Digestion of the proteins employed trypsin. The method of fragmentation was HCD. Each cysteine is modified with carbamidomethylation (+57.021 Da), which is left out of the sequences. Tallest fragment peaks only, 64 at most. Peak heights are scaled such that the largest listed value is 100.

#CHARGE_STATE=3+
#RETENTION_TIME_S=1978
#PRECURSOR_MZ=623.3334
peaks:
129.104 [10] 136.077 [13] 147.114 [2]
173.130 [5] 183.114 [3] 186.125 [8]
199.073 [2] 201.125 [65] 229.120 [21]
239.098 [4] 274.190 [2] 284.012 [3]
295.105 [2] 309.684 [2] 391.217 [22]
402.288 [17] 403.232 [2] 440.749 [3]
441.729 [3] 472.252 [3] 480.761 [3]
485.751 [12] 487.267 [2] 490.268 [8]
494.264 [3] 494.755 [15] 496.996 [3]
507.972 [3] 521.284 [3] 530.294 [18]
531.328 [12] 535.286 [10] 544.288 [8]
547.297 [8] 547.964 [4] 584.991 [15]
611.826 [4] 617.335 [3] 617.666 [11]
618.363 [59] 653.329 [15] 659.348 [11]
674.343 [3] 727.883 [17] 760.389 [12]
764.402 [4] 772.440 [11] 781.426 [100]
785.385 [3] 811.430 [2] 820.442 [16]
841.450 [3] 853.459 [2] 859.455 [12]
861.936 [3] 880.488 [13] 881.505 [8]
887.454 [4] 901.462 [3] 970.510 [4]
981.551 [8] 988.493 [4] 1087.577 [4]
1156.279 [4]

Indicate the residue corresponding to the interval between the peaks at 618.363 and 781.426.
The residue matching the gap of 163.063 is tyrosine (Y), residue mass 163.063.

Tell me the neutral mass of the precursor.
From (m/z − 1.00728) × 3 we get 1866.978 Da.

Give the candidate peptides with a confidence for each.
DLGKKDTETVYSEVRK
Posterior probability: 0.99
Competing matches: none found

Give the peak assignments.
129.104: y1-18, 136.077: imm. Y, 147.114: y1, 186.125: int(GK), 201.125: a2, 229.120: b2, 309.684: y5^2, 391.217: y6^2, 402.288: y3, 440.749: y7^2, 472.252: int(SEVR), 485.751: b9-18^2, 494.755: b9^2, 531.328: y4, 535.286: b10-18^2, 544.288: b10^2, 547.297: y14^3, 584.991: y15^3, 617.335: p-18^3, 617.666: p-17^3, 618.363: y5, 727.883: y12^2, 764.402: y6-17, 781.426: y6, 811.430: y14-18^2, 820.442: y14^2, 859.455: a8, 880.488: y7, 887.454: b8, 981.551: y8, 988.493: b9, 1087.577: b10